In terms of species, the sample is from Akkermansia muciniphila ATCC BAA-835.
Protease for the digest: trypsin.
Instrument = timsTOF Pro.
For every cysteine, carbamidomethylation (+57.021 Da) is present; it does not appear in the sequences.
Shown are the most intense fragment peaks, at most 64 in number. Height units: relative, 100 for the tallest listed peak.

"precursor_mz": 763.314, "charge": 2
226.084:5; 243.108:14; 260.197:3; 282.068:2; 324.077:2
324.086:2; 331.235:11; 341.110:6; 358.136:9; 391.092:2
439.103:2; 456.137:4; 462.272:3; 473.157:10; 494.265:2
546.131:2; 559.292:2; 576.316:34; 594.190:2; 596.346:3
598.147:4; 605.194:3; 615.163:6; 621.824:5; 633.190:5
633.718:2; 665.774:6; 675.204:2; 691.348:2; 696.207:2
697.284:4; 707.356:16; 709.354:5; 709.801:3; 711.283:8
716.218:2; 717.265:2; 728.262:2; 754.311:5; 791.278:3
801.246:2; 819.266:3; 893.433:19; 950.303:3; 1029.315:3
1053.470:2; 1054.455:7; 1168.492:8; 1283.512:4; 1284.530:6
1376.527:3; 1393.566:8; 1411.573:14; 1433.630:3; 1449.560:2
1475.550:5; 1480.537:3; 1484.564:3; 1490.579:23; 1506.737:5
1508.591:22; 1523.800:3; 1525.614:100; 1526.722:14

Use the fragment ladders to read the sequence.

The precursor at m/z 763.314, charge 2+, has a neutral mass of 1524.613 Da.

Reading from the C-terminal end, the y series starts at water plus a proton (19.018):
y2 260.197: +241.179 = tentatively K + L/I, order unknown
y3 331.235: +71.038 = A
y4 462.272: +131.037 = M
y5 576.316: +114.044 = N
y6 707.356: +131.040 = M
y7 893.433: +186.077 = W
y8 1053.470: +160.037 = C(+57.02)
y9 1168.492: +115.022 = D
y10 1283.512: +115.020 = D
y11 1411.573: +128.061 = Q
Last y ion to whole peptide (MH+): 114.05 = N

Take a proton (1.007) as the start and read the b series from the N-terminus:
b2 243.108: +242.101 = tentatively N + Q, order unknown
b3 358.136: +115.028 = D
b4 473.157: +115.021 = D
b5 633.190: +160.033 = C(+57.02)
b6 819.266: +186.076 = W
b7 950.303: +131.037 = M

Putting the steps together: NQDDCWMNMA{241.179}. This is not a full sequence.

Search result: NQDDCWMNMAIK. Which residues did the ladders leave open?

IK weighs 241.179, for the gap of 241.179.
Total: 1524.616 Da calculated, 1524.613 Da from the precursor.

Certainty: 0.99
Labelled peaks: b_2-NH3 = 226.08, b_2 = 243.11, y_2 = 260.20, y_3 = 331.24, b_3-NH3 = 341.11, b_3 = 358.14, internal-DDC = 391.09, b_4-NH3 = 456.14, y_4 = 462.27, b_4 = 473.16, y_5-NH3 = 559.29, y_5 = 576.32, a_5 = 605.19, b_5 = 633.19, y_11-H2O++ = 697.28, y_6 = 707.36, p-H2O++ = 754.31, a_6 = 791.28, b_6 = 819.27, y_7 = 893.43, b_7 = 950.30, y_8 = 1053.47, y_9 = 1168.49, y_10 = 1283.51, y_11-H2O = 1393.57, y_11 = 1411.57, p = 1525.61